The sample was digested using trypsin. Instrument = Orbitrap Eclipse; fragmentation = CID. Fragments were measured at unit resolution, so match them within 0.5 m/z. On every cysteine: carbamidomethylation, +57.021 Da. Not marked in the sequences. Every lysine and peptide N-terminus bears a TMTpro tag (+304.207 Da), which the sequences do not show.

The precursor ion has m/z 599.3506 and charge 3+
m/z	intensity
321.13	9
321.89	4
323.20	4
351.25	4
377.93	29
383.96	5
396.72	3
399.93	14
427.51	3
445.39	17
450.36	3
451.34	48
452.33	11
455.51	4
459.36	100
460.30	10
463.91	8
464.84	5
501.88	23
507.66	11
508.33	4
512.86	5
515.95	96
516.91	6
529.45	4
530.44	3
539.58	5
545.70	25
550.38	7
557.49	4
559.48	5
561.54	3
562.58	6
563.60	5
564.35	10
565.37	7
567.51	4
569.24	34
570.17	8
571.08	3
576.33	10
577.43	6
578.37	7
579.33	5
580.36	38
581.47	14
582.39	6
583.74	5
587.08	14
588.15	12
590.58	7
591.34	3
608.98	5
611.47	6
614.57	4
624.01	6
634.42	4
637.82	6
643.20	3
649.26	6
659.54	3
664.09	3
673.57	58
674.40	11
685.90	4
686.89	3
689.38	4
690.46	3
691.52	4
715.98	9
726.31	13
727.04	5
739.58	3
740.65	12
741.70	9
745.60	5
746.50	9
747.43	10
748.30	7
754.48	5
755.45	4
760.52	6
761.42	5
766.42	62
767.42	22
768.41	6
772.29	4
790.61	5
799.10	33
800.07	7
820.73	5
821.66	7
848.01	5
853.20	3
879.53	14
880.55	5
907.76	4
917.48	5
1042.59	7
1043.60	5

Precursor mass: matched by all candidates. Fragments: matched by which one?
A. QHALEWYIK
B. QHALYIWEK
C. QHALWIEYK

It's B: QHALYIWEK. Matched b and y ions by option: 10 for A, 16 for B and 10 for C.

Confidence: 99%
Annotation: 451.34 (y1) | 580.36 (y2) | 766.42 (y3) | 879.53 (y4) | 1042.59 (y5) | 321.13 (b3 2+) | 754.48 (b4) | 377.93 (b4 2+) | 917.48 (b5) | 459.36 (b5 2+) | 515.95 (b6 2+) | 673.57 (b8 2+) | 452.33 (y1 M+1) | 581.47 (y2 M+1) | 767.42 (y3 M+1) | 880.55 (y4 M+1) | 1043.60 (y5 M+1)